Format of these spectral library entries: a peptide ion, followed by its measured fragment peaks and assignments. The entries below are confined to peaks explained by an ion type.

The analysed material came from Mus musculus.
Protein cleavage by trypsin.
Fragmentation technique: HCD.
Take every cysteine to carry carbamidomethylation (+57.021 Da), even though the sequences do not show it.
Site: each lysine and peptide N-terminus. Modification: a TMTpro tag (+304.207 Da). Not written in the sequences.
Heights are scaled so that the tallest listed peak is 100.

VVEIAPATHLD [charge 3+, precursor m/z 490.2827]
141.102 [3] internal-AP-CO
169.097 [3] internal-AP
211.119 [1] internal-TH-CO
215.139 [1] internal-EI-CO
223.155 [4] internal-HL-CO
229.118 [2] y2-H2O
239.114 [6] internal-TH
243.134 [1] internal-EI
247.129 [2] y2
251.150 [6] internal-HL
270.145 [2] internal-PAT
305.215 [3] whole tag
310.151 [3] internal-ATH
327.166 [22] y6 2+
352.198 [3] internal-THL
362.685 [2] y7 2+
376.288 [3] a1
384.188 [10] y3
404.283 [17] b1
407.204 [14] internal-PATH
423.235 [2] internal-ATHL
485.236 [7] y4
503.352 [22] b2
520.288 [10] internal-PATHL
556.273 [7] y5
604.399 [4] a3
632.394 [100] b3
635.315 [3] y6-H2O
653.325 [41] y6
717.484 [3] a4
724.362 [8] y7
745.478 [28] b4
816.515 [8] b5
837.447 [2] y8
Probability: 0.99

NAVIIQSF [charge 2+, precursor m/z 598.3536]
120.081 [10] imm. F
166.086 [19] y1
188.103 [1] internal-QS-CO
198.087 [4] internal-QS-H2O
199.181 [4] internal-II-CO
216.098 [5] internal-QS
227.175 [2] internal-II
235.108 [3] y2-H2O
242.150 [12] internal-IQ
253.118 [12] y2
311.171 [1] internal-IQS-H2O
329.182 [2] internal-IQS
363.166 [11] y3-H2O
364.150 [2] y3-NH3
381.177 [2] y3
419.258 [6] b1
462.300 [2] a2
476.251 [1] y4-H2O
490.295 [24] b2
561.368 [5] a3
589.363 [70] b3
674.452 [4] a4
685.420 [1] b4-NH3
702.446 [100] b4
787.536 [2] a5
815.531 [30] b5
943.589 [8] b6
Probability: 0.99

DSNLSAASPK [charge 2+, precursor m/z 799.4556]
305.214 [15] whole tag
392.246 [6] a1
420.242 [23] b1
451.320 [27] y1
507.274 [7] b2
548.373 [100] y2
593.322 [3] a3
604.286 [4] b3-NH3
617.395 [3] y3-H2O
621.317 [25] b3
635.405 [35] y3
706.448 [15] y4
734.401 [31] b4
777.481 [18] y5
790.453 [27] prec-H2O 2+
803.421 [6] b5-H2O
821.432 [23] b5
864.516 [22] y6
874.460 [11] b6-H2O
892.469 [29] b6
935.510 [5] a7
963.507 [51] b7
977.597 [7] y7
1022.550 [5] a8
1032.529 [15] b8-H2O
1050.539 [58] b8
1091.638 [3] y8
1178.671 [16] y9
Probability: 0.99

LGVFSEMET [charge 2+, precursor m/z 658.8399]
120.066 [5] y1
120.081 [52] imm. F
199.071 [12] internal-SE-H2O
217.082 [9] internal-SE
231.097 [34] y2-H2O
233.096 [7] internal-EM-CO
261.090 [18] internal-EM
305.215 [10] whole tag
362.138 [10] y3-H2O
418.299 [11] b1
475.321 [19] b2
546.393 [9] a3
574.388 [71] b3
649.834 [4] prec-H2O 2+
693.460 [4] a4
721.457 [51] b4
790.478 [28] b5-H2O
808.490 [29] b5
909.535 [18] a6
919.521 [21] b6-H2O
937.531 [100] b6
1068.573 [20] b7
Probability: 0.99